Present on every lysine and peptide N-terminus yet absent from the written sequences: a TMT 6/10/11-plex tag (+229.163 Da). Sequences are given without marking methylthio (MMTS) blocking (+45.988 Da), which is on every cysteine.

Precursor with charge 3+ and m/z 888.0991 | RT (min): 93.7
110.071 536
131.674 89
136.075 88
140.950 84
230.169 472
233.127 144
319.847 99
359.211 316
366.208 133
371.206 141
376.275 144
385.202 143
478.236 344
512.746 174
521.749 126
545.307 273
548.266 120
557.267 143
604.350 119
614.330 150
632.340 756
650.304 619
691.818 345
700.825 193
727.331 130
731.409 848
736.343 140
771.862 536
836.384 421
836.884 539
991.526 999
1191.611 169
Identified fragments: 376.275 is y1 +K, 731.409 is y4 +PEE, 366.208 is y4++, 991.526 is y6 +PY, 1191.611 is y8 +AE, 359.211 is b1 +E, 545.307 is b3 +VS, 632.340 is b4 +S, 385.202 is b5++ +H, 478.236 is b7++ +EG, 521.749 is b8++ +S, 557.267 is b9++ +A, 650.304 is b11++ +AD, 700.825 is b12++ +T, 736.343 is b13++ +A, 771.862 is b14++ +A, 836.384 is b15++ +E, 614.330 is b4-H2O, 512.746 is b8-H2O++, 548.266 is b9-H2O++, 691.818 is b12-H2O++, 727.331 is b13-H2O++, 604.350 is a4, 110.071 is imm(H), 136.075 is imm(Y), 230.169 is tag ion, 836.884 is b15++ 13C
Putative peptide: EVSSHEGSAADTAAEPYPEEK (confidence 99%)
Modifications: only the fixed ones | Theoretical neutral mass: 2661.2812 Da | Backbone bonds with an ion: 14 of 20 | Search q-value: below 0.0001 | Organism: Rattus norvegicus | Precursor neutral mass: 2661.275 Da | Stretches of unproven order: V2-S3, E6-G7, A10-D11, P16-Y17, P18-E20

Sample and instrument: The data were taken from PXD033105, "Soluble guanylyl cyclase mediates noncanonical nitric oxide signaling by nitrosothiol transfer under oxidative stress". Species listed for the study: Mus musculus and Rattus norvegicus. For digestion, trypsin was used. Acquisition was done on Q Exactive HF.